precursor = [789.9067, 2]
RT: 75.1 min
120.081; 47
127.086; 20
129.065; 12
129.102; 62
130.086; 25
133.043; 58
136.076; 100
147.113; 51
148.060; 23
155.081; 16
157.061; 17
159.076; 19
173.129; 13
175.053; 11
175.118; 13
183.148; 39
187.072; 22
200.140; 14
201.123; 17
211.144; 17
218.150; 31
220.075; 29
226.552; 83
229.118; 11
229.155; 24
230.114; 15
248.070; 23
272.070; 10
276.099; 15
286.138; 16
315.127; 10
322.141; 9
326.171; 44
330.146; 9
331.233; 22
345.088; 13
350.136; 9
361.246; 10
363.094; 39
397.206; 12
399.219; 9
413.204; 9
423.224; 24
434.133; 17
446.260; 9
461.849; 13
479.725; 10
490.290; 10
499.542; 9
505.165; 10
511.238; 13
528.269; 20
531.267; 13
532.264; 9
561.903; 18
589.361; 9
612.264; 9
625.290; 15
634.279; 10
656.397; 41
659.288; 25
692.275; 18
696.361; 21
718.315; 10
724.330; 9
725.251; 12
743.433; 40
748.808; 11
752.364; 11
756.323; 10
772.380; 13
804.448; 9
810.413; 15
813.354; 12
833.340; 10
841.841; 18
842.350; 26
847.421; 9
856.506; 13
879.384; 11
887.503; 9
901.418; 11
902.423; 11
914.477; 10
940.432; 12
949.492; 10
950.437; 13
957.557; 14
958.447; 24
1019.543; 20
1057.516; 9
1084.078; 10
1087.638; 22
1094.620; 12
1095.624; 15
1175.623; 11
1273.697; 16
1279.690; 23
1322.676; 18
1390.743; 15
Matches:
* TGM(ox)GESLNAIVELTK - 0.90
Modifications: oxidation on M3; Elemental formula: C66H115N17O25S; Precursor error: +1.1 ppm; Share of listed intensity explained: 12%; Bonds covered: 7 of 14; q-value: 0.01; From protein: Methyl-accepting chemotaxis protein (CBS1_00925, A0ABX5QQM5); Taxon: Fervidobacterium changbaicum; Precursor neutral mass: 1577.799 Da; Stretches of unproven order: T1-G2, G4-E5, S6-I10, L13-T14
Fragment ions:
y1-H2O	129.102
y1-NH3	130.086
y1	147.113
b2	159.076
y3	361.246
y4	490.290
y5	589.361
y10	1087.638
y12	1273.697

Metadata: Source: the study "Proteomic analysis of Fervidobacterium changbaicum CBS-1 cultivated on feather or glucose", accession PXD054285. The origin of the sample is Fervidobacterium changbaicum. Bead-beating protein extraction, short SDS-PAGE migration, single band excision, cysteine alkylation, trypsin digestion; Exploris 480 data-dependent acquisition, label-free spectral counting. The sample: strain: CBS-1; genome: CP026721. The protease used was trypsin. These spectra were measured on Orbitrap Exploris 480.